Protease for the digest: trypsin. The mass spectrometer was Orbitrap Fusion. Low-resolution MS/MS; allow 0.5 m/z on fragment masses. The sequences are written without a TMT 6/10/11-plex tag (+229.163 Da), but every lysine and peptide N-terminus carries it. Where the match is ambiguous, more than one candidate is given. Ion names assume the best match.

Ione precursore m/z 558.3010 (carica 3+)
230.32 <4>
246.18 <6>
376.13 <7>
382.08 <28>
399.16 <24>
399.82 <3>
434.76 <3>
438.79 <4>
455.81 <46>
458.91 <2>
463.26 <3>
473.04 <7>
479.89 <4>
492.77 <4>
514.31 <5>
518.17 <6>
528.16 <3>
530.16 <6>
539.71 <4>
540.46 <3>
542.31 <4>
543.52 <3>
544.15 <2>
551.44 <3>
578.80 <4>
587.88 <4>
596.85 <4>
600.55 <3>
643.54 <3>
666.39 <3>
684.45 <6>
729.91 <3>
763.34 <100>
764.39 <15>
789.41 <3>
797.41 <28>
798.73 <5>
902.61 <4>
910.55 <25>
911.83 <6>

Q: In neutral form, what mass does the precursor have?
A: The expression (m/z − 1.00728) × 3 evaluates to 1671.881 Da.

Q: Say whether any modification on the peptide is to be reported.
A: No.

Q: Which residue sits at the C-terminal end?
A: R = arginine.

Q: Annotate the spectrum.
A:
mz,ion
246.18,y2
382.08,y7 2+
399.16,b5 2+
438.79,y8 2+
455.81,b6 2+
542.31,a3
684.45,b4
763.34,y7
764.39,y7 iso1
797.41,b5
910.55,b6

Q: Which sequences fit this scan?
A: ENPNLIPSAFDAR
How sure: confident, 99%

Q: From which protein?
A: RH49324p (COX5B, Q86NN8), residues 102 to 114.

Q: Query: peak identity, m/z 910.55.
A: The ion at m/z 910.55 is b6, corresponding to the first 6 residues (ENPNLI), charge 1+.

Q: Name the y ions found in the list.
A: y2, y7 and y8.